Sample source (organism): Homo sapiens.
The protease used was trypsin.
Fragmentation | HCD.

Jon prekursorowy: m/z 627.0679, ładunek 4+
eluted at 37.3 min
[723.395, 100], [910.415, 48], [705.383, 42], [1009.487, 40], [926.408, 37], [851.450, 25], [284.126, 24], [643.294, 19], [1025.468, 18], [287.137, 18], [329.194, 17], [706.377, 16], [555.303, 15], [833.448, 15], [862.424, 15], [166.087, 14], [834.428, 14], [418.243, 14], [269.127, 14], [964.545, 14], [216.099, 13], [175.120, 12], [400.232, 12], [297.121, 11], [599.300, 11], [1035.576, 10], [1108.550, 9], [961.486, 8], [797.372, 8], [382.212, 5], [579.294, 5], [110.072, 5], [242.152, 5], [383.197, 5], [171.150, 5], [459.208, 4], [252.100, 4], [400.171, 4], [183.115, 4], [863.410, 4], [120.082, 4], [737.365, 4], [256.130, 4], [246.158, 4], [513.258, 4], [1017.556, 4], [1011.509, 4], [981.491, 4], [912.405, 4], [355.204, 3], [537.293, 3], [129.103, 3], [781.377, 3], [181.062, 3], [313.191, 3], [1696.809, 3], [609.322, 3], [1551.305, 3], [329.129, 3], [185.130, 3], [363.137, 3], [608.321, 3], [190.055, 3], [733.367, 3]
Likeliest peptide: [Acetyl]-MERPAPGEVVM[Oxidation]SQAIQPAHATAR (90%); alternatively [Acetyl]-M[Oxidation]ERPAPGEVVMSQAIQPAHATAR (5%)
PTMs: acetylation on the N-terminus and oxidation on M11; Formula: C105H173N33O34S2; Error: +6.4 ppm; Share of listed intensity explained: 70%; Cleavages seen: 13 of 22; From protein: Acetyl-coenzyme A thioesterase (ACOT12, Q8WYK0); Position in protein: 1-23; Precursor neutral mass: 2504.242 Da
Fragment ions under the best match:
110.072,imm. H
175.120,y1
185.130,AI internal
216.099,SQ internal
242.152,IQ internal
246.158,y2
269.127,SQA-H2O internal
284.126,PGE internal
287.137,SQA internal
313.191,QAI internal
329.194,y3-H2O
363.137,M[Oxidation]SQ internal
383.197,PGEV internal
400.232,y4-H2O
418.243,y4
459.208,b3
537.293,y5-H2O
555.303,y5
609.322,y6-NH3
705.383,y7-H2O
706.377,y7-NH3
723.395,y7
781.377,b7
833.448,y8-H2O
834.428,y8-NH3
851.450,y8
910.415,b8
964.545,y9
981.491,a9
1009.487,b9
1017.556,y10-H2O
1035.576,y10
1108.550,b10